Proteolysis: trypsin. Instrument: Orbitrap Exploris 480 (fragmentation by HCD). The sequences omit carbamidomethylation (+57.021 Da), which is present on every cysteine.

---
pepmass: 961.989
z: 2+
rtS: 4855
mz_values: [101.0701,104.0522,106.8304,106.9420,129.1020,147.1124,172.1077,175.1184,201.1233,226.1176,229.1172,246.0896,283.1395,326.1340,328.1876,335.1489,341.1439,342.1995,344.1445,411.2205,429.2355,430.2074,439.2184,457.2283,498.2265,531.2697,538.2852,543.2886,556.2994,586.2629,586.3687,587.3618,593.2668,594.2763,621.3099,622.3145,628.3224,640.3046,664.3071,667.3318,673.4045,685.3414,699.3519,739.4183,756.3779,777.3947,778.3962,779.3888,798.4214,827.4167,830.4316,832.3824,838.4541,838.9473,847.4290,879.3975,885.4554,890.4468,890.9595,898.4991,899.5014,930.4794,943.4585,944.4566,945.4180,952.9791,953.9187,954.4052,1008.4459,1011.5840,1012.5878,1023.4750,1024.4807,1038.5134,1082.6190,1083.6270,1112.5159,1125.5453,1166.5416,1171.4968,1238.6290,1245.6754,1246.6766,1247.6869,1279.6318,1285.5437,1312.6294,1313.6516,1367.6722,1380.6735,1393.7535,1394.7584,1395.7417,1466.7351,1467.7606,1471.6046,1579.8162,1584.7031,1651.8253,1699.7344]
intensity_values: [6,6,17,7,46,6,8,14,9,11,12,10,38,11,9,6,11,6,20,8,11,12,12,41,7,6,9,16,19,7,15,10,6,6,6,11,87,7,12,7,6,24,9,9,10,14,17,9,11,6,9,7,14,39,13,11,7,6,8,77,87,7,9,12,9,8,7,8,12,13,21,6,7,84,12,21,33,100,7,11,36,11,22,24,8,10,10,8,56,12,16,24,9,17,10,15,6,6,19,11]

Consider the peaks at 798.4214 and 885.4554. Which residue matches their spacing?
They sit 87.0340 apart, and that matches serine (S) (residue mass 87.0320).

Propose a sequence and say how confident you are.
EVDLVEISPNAQPPVCR
Match probability: 99%

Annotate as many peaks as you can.
y10: 1125.5453
y5: 628.3224
y9: 1038.5134
y12: 1367.6722
b4: 457.2283
internal-PNA: 283.1395
y11: 1238.6290
b6: 685.3414
b3: 344.1445
b5: 556.2994
y13: 1466.7351
y1: 175.1184
b4-H2O: 439.2184
b2: 229.1172
b7: 798.4214
a4: 429.2355
b3-H2O: 326.1340
y6: 756.3779
a2: 201.1233
b5-H2O: 538.2852
internal-VDL: 328.1876
prec-H2O++: 952.9791
b8: 885.4554
b6-H2O: 667.3318
y4: 531.2697
y2: 335.1489
y7: 827.4167
internal-LVE: 342.1995
y14: 1579.8162
imm(Q): 101.0701
Likely also present: MNPGQFYALPQSPQTLK (2+, m/z 960.48): y1 147.1124, b2 246.0896, y8 898.4991, y9 1011.5840, y10 1082.6190, y11 1245.6754